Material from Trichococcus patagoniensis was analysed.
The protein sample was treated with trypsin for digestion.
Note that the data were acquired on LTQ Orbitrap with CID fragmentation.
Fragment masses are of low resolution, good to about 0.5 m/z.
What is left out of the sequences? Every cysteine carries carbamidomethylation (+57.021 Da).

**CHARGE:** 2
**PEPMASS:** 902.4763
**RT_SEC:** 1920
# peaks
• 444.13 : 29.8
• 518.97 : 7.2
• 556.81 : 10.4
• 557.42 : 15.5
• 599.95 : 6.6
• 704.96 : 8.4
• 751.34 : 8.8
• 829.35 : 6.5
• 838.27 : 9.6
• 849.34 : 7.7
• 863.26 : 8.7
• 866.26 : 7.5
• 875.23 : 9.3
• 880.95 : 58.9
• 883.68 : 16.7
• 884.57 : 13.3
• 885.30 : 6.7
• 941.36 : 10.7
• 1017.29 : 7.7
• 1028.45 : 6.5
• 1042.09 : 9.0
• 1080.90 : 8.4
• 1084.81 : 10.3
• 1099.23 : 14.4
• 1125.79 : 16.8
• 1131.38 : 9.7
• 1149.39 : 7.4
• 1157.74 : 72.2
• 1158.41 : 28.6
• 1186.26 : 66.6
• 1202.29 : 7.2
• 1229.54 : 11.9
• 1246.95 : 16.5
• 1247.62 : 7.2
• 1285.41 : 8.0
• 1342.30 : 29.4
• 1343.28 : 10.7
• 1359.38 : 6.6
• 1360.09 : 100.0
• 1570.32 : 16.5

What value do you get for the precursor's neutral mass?
1802.938 Da, from (m/z − 1.00728) × 2.

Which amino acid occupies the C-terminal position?
The residue is lysine (K).

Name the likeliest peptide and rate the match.
* DAGGAFVSGTGNNVLPISK | very high, 99%

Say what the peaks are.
[(444.13, "y4"), (518.97, "b6"), (557.42, "y5"), (599.95, "b7-H2O"), (704.96, "b8"), (863.26, "b10"), (866.26, "y8-H2O"), (941.36, "y9"), (1017.29, "b12-NH3"), (1099.23, "y11"), (1131.38, "b13-NH3"), (1186.26, "y12"), (1229.54, "b14-H2O"), (1247.62, "b14"), (1285.41, "y13"), (1342.30, "b15-H2O"), (1343.28, "b15-H2O M+1")]

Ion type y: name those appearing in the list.
y4, y5, y9, y11, y12 and y13.

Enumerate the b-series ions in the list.
b6, b8, b10 and b14.

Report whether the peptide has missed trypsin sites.
No.

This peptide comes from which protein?
Branched-chain amino acid aminotransferase (C8U37_12511, A0A2T5IAU0), residues 224 to 242.